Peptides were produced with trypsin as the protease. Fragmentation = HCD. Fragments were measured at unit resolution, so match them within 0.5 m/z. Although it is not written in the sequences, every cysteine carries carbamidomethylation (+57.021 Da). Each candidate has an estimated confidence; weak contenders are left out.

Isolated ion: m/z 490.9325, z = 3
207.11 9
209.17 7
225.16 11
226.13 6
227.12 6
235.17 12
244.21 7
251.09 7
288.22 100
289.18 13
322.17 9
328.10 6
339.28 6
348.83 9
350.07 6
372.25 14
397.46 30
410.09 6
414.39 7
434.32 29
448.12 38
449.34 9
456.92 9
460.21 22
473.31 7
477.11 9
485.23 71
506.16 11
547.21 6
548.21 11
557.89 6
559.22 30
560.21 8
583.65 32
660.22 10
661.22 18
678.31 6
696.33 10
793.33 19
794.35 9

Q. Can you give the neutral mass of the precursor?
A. 1469.776 Da, calculated as (m/z − 1.00728) × 3.

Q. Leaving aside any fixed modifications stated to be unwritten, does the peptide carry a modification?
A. The answer is no.

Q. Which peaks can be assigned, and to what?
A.
- 288.22: y(2)
- 460.21: y(4)
- 559.22: y(5)
- 696.33: y(6)
- 348.83: y(6)++
- 793.33: y(7)
- 397.46: y(7)++
- 557.89: y(10)++
- 372.25: y(10)+++
- 410.09: y(11)+++
- 244.21: b(2)
- 678.31: b(6)
- 456.92: b(8)++
- 506.16: b(9)++
- 477.11: b(4)-NH3
- 547.21: b(5)-H2O
- 548.21: b(5)-NH3
- 660.22: b(6)-H2O
- 583.65: b(11)-H2O++ or b(11)-NH3++
- 485.23: p-H2O+++
- 560.21: y(5) isotope
- 794.35: y(7) isotope

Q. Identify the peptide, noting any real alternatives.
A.
1) QDLHALPHVGDIR	very strong

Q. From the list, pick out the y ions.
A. y2, y4, y5, y6, y7, y10 and y11.

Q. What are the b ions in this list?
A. b2, b6, b8 and b9.